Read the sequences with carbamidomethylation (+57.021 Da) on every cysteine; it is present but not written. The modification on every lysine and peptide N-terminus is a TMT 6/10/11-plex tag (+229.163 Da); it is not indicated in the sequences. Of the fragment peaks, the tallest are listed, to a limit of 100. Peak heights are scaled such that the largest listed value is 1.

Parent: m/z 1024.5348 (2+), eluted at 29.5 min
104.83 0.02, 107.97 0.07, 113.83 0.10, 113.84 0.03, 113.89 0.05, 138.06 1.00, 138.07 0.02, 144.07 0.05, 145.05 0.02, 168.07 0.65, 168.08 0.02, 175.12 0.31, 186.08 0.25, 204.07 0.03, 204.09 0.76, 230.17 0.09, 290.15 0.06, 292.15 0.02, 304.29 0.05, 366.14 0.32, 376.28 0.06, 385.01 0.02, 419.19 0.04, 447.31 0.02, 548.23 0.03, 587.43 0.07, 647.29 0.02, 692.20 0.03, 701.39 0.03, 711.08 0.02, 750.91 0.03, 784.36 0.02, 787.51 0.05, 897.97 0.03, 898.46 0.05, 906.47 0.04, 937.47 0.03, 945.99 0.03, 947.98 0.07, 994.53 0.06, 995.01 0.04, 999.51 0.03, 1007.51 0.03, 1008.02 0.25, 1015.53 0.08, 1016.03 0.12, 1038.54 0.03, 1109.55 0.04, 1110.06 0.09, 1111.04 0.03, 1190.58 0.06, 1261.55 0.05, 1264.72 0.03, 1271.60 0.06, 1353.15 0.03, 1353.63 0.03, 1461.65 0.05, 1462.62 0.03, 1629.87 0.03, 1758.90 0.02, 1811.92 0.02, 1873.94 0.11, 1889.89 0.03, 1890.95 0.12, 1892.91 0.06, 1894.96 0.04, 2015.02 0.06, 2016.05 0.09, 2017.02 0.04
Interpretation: KAESGWFHVEEDR
Confidence in the match: 99%
Molecular formula: C86[13C]8H140N22[15N]2O27 | Calculated mass: 2047.0529 Da | Matched intensity: 20% | Bond coverage: 8 of 12 | Source protein: 17S U2 SnRNP complex component HTATSF1 (Htatsf1, A6KSQ2) | Protein's organism: Rattus norvegicus | Stretches of unproven order: A2-E3, S4-F7
Peak assignments:
  175.12 y1
  230.17 whole tag
  290.15 y2
  419.19 y3
  548.23 y4
  587.43 b1
  647.29 y5
  701.39 b8++
  750.91 b9++
  784.36 y6
  787.51 b3
  937.47 b12++
  1015.53 prec-H2O++
  1016.03 prec-NH3++
  1261.55 y10
  1264.72 b7
  1461.65 y12
  1629.87 b10
  1758.90 b11
  1873.94 b12

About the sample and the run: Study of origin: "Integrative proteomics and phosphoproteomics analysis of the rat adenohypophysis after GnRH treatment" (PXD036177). This one is from Rattus norvegicus. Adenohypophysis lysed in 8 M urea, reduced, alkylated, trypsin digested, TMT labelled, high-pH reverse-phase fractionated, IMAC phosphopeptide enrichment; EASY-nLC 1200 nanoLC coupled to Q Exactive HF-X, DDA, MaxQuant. Sample details: material: adenohypophysis; multiplexed conditions: negative control and GnRH (gonadorelin) treated. Peptides were produced with trypsin as the protease. The peptide ions were fragmented by HCD.